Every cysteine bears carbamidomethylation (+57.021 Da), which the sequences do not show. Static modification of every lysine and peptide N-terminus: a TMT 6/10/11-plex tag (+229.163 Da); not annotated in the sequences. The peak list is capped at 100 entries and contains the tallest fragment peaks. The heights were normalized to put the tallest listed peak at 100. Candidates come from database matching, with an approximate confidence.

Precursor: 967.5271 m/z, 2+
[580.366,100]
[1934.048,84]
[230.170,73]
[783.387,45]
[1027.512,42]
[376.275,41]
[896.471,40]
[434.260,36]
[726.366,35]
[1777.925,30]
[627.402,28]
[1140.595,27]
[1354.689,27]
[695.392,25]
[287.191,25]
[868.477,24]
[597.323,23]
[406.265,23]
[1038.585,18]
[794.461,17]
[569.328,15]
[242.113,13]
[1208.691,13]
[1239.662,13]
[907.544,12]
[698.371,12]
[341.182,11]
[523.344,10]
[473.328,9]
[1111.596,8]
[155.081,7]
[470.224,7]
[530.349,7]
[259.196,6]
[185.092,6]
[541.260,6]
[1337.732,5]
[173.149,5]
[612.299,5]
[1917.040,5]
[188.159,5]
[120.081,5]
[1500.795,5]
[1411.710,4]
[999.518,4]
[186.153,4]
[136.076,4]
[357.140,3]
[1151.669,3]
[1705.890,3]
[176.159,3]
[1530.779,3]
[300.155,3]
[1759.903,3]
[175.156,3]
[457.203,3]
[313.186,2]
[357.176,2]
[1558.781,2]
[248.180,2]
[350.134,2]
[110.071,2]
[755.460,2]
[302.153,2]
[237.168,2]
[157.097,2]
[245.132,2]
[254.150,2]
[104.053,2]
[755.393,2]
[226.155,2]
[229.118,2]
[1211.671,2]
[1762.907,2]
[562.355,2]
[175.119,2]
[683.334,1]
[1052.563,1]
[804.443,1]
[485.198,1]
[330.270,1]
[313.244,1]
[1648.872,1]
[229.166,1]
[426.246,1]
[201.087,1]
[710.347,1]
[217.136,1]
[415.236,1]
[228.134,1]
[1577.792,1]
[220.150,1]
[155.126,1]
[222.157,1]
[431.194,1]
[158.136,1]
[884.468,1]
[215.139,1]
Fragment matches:
| m/z | ion |
|---|---|
| 376.275 | y1 |
| 523.344 | y2 |
| 580.366 | y3 |
| 695.392 | y4 |
| 794.461 | y5 |
| 907.544 | y6 |
| 1038.585 | y7 |
| 1151.669 | y8 |
| 1208.691 | y9 |
| 1337.732 | y10 |
| 1500.795 | y11 |
| 287.191 | b1 |
| 434.260 | b2 |
| 597.323 | b3 |
| 726.366 | b4 |
| 783.387 | b5 |
| 896.471 | b6 |
| 1027.512 | b7 |
| 1140.595 | b8 |
| 1239.662 | b9 |
| 1354.689 | b10 |
| 1411.710 | b11 |
| 1558.781 | b12 |
| 562.355 | y3-H2O |
| 259.196 | a1 |
| 406.265 | a2 |
| 569.328 | a3 |
| 698.371 | a4 |
| 755.393 | a5 |
| 868.477 | a6 |
| 999.518 | a7 |
| 1211.671 | a9 |
| 1530.779 | a12 |
| 1934.048 | prec |
| 217.136 | int(IM-CO) |
| 245.132 | int(IM) |
| 300.155 | int(EGI) |
| 302.153 | int(GIM) |
| 350.134 | int(YEG) |
| 415.236 | int(GIML) |
| 431.194 | int(EGIM) |
| 104.053 | immonium M |
| 120.081 | immonium F |
| 136.076 | immonium Y |
| 230.170 | cleaved tag |
Match: GFYEGIMLVDGFK, secure
Elemental formula: C86[13C]8H142N16[15N]2O23S | Monoisotopic mass: 1933.0425 Da | Matched intensity: 79% | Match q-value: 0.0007 | Neutral mass: 1933.040 Da | Residues whose order the peaks leave open: none

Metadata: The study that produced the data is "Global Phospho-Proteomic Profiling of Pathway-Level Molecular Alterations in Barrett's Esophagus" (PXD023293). The sample originates from Homo sapiens. The proteins underwent trypsin digestion. Mass spectrometer: Q Exactive HF-X. The peak lists were processed by MaxQuant, which moves fragments of known charge to their 1+ m/z.